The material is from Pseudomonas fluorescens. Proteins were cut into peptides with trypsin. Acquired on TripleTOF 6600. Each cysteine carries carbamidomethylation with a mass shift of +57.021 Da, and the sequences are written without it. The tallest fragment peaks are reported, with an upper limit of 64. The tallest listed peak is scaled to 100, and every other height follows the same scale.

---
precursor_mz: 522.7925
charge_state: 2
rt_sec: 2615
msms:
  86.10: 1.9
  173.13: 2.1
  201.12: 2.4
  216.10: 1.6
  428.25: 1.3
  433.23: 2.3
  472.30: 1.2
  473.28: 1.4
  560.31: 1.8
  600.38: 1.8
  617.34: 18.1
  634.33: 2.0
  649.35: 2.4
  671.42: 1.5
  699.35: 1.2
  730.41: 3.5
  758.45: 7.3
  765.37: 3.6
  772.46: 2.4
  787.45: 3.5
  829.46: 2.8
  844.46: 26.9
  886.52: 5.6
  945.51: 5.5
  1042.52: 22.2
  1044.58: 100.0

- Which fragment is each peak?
  imm(L/I) 86.10, a(2) 173.13, b(2) 201.12, TGG internal 216.10, b(5) 428.25, y(4) 473.28, y(5) 560.31, y(6) 617.34, y(7) 730.41, y(8) 787.45, y(9) 844.46, y(10) 945.51, precursor 1044.58

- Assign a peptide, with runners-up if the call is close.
  VTGGLGSNLAR
Estimated probability: 99%
Not ruled out: none

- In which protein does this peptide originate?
  Osmoprotectant transport system substrate-binding protein (SAMN04488487_3117, A0ABY1TF25), residues 56 to 66 (other genes whose proteins hold it: 15).

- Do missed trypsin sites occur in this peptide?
  No site was missed.

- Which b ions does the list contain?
  b2 and b5.

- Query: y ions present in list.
  y4, y5, y6, y7, y8, y9 and y10.